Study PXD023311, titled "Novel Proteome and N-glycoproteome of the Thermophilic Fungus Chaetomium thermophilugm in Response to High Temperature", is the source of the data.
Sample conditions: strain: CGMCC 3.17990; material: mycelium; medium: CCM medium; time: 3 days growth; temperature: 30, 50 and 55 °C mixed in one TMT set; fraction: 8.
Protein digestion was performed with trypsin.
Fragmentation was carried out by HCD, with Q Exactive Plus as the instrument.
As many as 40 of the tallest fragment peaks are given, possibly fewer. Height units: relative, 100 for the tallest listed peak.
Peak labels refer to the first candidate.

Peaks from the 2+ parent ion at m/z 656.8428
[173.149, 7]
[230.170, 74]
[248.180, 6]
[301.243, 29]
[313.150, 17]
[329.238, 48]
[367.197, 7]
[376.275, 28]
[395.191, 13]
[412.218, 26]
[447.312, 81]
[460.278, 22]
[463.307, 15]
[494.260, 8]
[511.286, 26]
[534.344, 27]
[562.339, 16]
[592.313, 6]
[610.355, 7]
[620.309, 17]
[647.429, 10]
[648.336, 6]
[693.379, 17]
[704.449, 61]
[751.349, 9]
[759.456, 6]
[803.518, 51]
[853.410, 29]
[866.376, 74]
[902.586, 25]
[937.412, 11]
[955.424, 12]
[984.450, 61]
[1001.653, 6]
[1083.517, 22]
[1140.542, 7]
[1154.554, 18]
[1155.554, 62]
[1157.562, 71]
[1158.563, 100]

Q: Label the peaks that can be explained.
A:
- y1+, 376.275
- y2+, 447.312
- y3+, 562.339
- y4+, 693.379
- y5+, 853.410
- y6+, 984.450
- b1+, 329.238
- b2+, 460.278
- b3+, 620.309
- b4+, 751.349
- b5+, 866.376
- b6+, 937.412
- a1+, 301.243
- a3+, 592.313
- precursor-NH3++, 648.336
- tag ion, 230.170

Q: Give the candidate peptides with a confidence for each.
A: (tmt)-VMC(cam)MDAK(tmt), near certain, 99%

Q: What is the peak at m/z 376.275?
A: For m/z 376.275, the assignment is y1+: the last residue (K), charge 1+.

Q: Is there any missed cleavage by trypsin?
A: No, none.

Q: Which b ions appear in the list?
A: b1, b2, b3, b4, b5 and b6.